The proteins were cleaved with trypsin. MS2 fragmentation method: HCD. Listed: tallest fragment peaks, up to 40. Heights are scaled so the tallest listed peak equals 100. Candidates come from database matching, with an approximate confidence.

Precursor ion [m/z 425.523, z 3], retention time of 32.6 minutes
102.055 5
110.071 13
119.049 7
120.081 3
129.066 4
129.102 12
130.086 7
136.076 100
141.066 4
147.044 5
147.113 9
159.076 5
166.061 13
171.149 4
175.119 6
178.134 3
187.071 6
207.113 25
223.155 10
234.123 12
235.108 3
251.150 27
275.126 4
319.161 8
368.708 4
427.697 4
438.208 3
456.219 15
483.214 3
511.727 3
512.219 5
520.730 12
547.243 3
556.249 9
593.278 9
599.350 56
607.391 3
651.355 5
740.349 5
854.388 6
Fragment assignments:
* 147.11 = y1
* 319.16 = y3
* 456.22 = y4
* 593.28 = y5
* 740.35 = y6
* 854.39 = y7
* 427.70 = y7++
* 520.73 = y9++
* 556.25 = y10++
* 235.11 = b2
* 129.10 = y1-H2O
* 130.09 = y1-NH3
* 438.21 = y4-H2O
* 483.21 = y8-H2O++
* 511.73 = y9-H2O++
* 512.22 = y9-NH3++
* 547.24 = y10-H2O++
* 207.11 = a2
* 129.07 = int. AG
* 159.08 = int. GE-CO
* 187.07 = int. GE
* 275.13 = int. HH
* 102.06 = immonium E
* 110.07 = immonium H
* 120.08 = immonium F
* 136.08 = immonium Y
Rank 1: YAGENFHHGDK
Confidence: near certain, 99%
Modifications: none; Molecular formula: C56H75N17O18; Monoisotopic mass: 1273.5476 Da; Intensity explained: 64%; Cleavages seen: 8 of 10; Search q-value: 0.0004